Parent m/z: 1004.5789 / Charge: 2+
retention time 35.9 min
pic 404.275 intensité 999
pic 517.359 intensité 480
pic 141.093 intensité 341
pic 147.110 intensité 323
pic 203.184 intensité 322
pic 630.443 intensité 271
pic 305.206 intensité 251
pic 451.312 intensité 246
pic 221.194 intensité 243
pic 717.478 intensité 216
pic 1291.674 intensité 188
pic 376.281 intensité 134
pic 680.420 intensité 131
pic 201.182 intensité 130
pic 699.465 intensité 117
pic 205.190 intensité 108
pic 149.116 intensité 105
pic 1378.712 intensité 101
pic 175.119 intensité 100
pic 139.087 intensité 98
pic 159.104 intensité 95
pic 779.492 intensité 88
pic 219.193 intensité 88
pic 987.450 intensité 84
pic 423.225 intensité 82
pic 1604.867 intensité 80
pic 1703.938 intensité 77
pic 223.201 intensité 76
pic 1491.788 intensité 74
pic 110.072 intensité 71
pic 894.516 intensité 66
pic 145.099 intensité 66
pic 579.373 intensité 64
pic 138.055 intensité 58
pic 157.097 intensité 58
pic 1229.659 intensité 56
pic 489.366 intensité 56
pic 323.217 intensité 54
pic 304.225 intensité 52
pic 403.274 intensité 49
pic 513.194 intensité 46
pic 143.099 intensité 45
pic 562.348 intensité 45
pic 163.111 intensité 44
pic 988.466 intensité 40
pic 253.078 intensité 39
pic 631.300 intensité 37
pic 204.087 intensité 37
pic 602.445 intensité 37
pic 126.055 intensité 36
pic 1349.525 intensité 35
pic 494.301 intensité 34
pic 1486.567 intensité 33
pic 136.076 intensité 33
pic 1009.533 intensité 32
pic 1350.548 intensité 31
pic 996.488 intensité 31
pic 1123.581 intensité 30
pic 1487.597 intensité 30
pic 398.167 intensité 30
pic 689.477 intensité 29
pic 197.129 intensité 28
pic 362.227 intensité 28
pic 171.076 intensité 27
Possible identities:
1) (itraq8)-VILSPANDDVTQK(itraq8) (prob. 0.99)
Elemental formula: C74[13C]14H150N22[15N]2O28 | Monoisotopic mass: 2007.1462 Da | Matched intensity: 51% | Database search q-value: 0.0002 | Precursor neutral mass: 2007.143 Da | Order not fixed by the main ion series: P5-A6
Peak labels: b1+ = 404.275 | b2+ = 517.359 | b3+ = 630.443 | y1+ = 451.312 | b4+ = 717.478 | y9+ = 1291.674 | a1+ = 376.281 | y3+ = 680.420 | b4-H2O+ = 699.465 | y10+ = 1378.712 | y4+ = 779.492 | y12+ = 1604.867 | y11+ = 1491.788 | y5+ = 894.516 | y2+ = 579.373 | b9+ = 1229.659 | a2+ = 489.366 | int(PANDD) = 513.194 | y2-NH3+ = 562.348 | a3+ = 602.445 | y6+ = 1009.533 | y7+ = 1123.581 | int(PAND) = 398.167 | a4+ = 689.477

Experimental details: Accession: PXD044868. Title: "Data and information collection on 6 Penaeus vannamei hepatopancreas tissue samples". The sample under study is from Penaeus vannamei. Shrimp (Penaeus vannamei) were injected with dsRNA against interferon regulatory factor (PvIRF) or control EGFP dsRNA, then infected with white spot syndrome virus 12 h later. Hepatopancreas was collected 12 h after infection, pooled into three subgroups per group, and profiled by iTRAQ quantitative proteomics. Conditions of this sample: material: hepatopancreas; treatment: white spot syndrome virus infection; time: 12 h post infection. The digest was prepared with trypsin. Instrument | Q Exactive HF.